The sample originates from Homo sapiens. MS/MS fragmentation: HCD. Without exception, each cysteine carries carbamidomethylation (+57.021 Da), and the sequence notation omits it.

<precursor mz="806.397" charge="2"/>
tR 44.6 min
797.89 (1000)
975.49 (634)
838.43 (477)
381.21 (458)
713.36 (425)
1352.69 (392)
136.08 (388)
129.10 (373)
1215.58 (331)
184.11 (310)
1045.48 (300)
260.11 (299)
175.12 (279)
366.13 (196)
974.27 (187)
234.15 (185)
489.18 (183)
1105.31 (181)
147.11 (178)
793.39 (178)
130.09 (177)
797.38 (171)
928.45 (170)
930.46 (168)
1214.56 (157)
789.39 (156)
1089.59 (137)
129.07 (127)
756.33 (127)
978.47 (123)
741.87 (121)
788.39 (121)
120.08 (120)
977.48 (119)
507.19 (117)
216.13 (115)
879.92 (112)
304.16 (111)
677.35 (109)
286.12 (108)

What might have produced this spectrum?
1. QMYTLHTQLDFSK, probability 99%

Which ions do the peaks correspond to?
147.11 [y1] | 234.15 [y2] | 381.21 [y3] | 838.43 [y7] | 975.49 [y8] | 1352.69 [y11] | 260.11 [b2] | 129.10 [y1-H2O] | 130.09 [y1-NH3] | 216.13 [y2-H2O] | 507.19 [b4-NH3] | 1214.56 [b10-NH3] | 797.38 [parent-H2O^2] | 797.89 [parent-NH3^2] | 120.08 [immonium F] | 136.08 [immonium Y]

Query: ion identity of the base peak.
The peak at m/z 797.89 is assigned to parent-NH3^2, which represents the whole peptide after loss of ammonia.

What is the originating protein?
Rho guanine nucleotide exchange factor 16 (ARHGEF16, Q5VV41), residues 477 to 489.